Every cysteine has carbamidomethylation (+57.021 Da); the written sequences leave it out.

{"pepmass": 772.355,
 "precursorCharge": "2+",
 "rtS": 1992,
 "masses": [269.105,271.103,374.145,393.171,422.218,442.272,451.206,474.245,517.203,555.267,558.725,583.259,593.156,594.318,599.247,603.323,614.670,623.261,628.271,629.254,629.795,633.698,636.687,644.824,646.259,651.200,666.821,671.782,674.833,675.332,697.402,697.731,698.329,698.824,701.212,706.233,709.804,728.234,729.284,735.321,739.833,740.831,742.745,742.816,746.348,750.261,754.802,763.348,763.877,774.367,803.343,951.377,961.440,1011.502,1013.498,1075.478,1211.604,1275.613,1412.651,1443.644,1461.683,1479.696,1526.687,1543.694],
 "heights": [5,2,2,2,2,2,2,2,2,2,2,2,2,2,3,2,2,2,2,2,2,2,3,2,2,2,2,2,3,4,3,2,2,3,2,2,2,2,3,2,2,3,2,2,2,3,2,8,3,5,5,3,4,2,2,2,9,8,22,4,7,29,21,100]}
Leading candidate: MHSLNGYM(ox)YGNLK
ID confidence: 99%
Bond coverage: 6 of 12 | Measured neutral mass: 1542.695 Da | Order not fixed by the main ion series: S3-L4, G6-Y7, Y9-K13
Peak labels: 594.32: y5, 961.44: y8, 1075.48: y9, 1412.65: y12, 269.11: b2, 583.26: b5, 803.34: b7, 629.80: y11-NH3++, 451.21: b4-H2O, 623.26: b6-NH3, 393.17: b7-H2O++, 555.27: a5, 763.35: precursor-H2O++, 1543.69: precursor

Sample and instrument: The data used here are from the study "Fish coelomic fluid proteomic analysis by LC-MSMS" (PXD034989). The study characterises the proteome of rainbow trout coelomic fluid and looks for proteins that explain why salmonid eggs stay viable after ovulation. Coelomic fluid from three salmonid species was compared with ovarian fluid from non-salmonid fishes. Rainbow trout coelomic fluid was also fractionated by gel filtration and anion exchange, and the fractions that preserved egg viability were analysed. Protein cleavage by trypsin. Data were collected on timsTOF Pro.